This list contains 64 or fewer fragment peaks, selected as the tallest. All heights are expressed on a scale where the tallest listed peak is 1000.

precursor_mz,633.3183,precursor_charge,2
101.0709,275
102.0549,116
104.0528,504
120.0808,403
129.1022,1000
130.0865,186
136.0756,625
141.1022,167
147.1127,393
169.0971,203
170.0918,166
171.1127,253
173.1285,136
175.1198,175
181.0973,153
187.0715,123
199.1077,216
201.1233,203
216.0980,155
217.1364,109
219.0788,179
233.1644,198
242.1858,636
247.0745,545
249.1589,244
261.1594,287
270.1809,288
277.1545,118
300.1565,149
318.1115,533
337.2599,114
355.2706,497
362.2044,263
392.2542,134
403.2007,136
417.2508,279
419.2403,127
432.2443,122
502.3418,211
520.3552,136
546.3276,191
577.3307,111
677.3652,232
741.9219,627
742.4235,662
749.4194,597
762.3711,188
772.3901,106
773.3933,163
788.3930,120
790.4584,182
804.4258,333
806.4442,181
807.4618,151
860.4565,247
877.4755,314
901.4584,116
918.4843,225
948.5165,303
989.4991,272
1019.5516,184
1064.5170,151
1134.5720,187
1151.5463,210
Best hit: MDAAQGFIDAVK [fairly confident]
Modifications: none | Mass error: +7.8 ppm | Explained intensity: 36% | Backbone bonds with an ion: 7 of 11 | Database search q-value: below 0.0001 | Measured neutral mass: 1264.622 Da | Order taken from the database: G6-I8, D9-V11
Ion assignments: 147.1127: y1, 432.2443: y4, 749.4194: y7, 877.4755: y8, 948.5165: y9, 1019.5516: y10, 1134.5720: y11, 247.0745: b2, 318.1115: b3, 129.1022: y1-18, 130.0865: y1-17, 860.4565: y8-17, 219.0788: a2, 300.1565: int IDA, 101.0709: Imm-Q, 104.0528: Imm-M, 120.0808: Imm-F
Probably co-isolated: GGTPTPPKEILQMAISQK [z=3] - 216.0980: b3, 362.2044: y3, 546.3276: y5, 677.3652: y6

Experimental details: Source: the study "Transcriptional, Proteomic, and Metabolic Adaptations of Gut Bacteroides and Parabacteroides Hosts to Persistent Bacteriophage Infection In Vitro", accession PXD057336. For digestion, trypsin was used. The fragmentation method was HCD, and the measurements were made on Orbitrap Exploris 480.